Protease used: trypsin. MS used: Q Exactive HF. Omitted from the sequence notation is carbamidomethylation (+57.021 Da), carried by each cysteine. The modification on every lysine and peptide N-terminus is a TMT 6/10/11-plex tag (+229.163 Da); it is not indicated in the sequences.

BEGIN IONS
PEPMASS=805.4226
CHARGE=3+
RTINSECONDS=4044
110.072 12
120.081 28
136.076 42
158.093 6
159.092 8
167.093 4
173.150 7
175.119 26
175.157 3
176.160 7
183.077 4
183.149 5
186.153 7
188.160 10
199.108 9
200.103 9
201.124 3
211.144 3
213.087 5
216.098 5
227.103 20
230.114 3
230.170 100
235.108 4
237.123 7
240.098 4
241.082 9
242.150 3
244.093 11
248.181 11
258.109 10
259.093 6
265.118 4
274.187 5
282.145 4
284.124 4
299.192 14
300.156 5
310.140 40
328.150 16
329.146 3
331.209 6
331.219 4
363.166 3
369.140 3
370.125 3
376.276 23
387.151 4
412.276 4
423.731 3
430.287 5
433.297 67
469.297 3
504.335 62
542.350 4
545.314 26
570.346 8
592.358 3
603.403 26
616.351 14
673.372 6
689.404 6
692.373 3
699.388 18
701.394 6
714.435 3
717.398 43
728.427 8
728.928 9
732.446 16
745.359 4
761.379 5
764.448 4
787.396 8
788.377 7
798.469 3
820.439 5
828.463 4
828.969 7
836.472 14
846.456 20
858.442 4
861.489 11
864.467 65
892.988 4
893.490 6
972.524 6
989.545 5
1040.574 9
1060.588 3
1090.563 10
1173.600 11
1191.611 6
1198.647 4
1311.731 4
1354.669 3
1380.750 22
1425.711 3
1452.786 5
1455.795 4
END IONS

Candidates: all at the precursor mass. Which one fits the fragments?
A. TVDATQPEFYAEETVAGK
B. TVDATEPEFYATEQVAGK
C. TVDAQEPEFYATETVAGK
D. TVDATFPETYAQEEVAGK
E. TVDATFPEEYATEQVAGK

Select D (TVDATFPETYAQEEVAGK).

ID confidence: 0.99
Identified fragments:
120.081	immonium F
136.076	immonium Y
199.108	int PE-CO
200.103	int AQ
227.103	int PE
230.114	int QE-CO
230.170	whole tag
235.108	int YA
237.123	int TY-CO
240.098	int QE-H2O
241.082	int EE-H2O
258.109	int QE
259.093	int EE
265.118	int TY
282.145	int EVA-H2O
300.156	int EVA
310.140	int PET-H2O
328.150	int PET
329.146	int AQE
331.219	b(1)
363.166	int YAQ
369.140	int QEE-H2O
376.276	y(1)
387.151	int QEE
412.276	b(2)-H2O
430.287	b(2)
433.297	y(2)
504.335	y(3)
545.314	b(3)
603.403	y(4)
616.351	b(4)
689.404	a(5)
699.388	b(5)-H2O
714.435	y(5)-H2O
717.398	b(5)
732.446	y(5)
836.472	a(6)
846.456	b(6)-H2O
861.489	y(6)
864.467	b(6)
972.524	y(7)-NH3
989.545	y(7)
1060.588	y(8)
1090.563	b(8)
1173.600	b(9)-H2O
1191.611	b(9)
1354.669	b(10)
1425.711	b(11)